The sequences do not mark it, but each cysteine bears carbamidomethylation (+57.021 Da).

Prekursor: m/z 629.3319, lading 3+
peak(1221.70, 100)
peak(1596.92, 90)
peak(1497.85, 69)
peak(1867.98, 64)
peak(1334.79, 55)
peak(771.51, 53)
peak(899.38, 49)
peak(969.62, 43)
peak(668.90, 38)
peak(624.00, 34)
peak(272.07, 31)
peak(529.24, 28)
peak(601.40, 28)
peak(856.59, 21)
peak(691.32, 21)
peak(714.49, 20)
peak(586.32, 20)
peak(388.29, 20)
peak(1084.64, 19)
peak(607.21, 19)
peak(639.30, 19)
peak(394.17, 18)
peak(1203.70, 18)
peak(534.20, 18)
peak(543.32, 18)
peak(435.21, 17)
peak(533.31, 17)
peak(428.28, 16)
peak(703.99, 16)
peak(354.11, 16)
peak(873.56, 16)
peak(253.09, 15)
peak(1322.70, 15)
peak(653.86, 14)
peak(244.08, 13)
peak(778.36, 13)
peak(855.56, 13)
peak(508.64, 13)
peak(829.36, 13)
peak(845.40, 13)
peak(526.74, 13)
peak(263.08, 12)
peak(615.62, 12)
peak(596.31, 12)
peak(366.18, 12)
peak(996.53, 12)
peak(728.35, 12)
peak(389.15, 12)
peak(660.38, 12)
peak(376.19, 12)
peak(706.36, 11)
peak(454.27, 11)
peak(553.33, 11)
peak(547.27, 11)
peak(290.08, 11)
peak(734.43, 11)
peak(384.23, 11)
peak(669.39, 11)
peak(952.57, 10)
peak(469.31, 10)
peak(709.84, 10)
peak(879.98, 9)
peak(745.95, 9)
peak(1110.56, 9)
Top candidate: ECVYIHDPTGLNVLKK, confident, 99%
Mods: only the fixed ones
Chemical formula: C84H136N22O25S
Monoisotopic mass: 1884.9768 Da
Backbone bonds with an ion: 10 of 15
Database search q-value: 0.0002
Protein match: Stabilin-1 (STAB1, Q9NY15)
Location: 690-705
Ions assigned:
1221.70,y(11)
1596.92,y(14)
1497.85,y(13)
1334.79,y(12)
771.51,y(7)
899.38,b(7)-H2O
969.62,y(9)
529.24,internal YIHD
601.40,y(5)
691.32,b(12)-H2O^2+
714.49,y(6)
388.29,y(3)
1084.64,y(10)
1203.70,y(11)-H2O
534.20,b(4)-H2O
253.09,internal HD
366.18,internal IHD
389.15,b(3)

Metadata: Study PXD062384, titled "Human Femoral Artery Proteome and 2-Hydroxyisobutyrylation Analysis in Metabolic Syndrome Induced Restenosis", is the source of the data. In terms of species, the sample is from Homo sapiens. The proteins had been digested by trypsin. Note that the instrument was timsTOF Pro. Where isotope peaks gave a fragment's charge, it was converted to its singly charged m/z.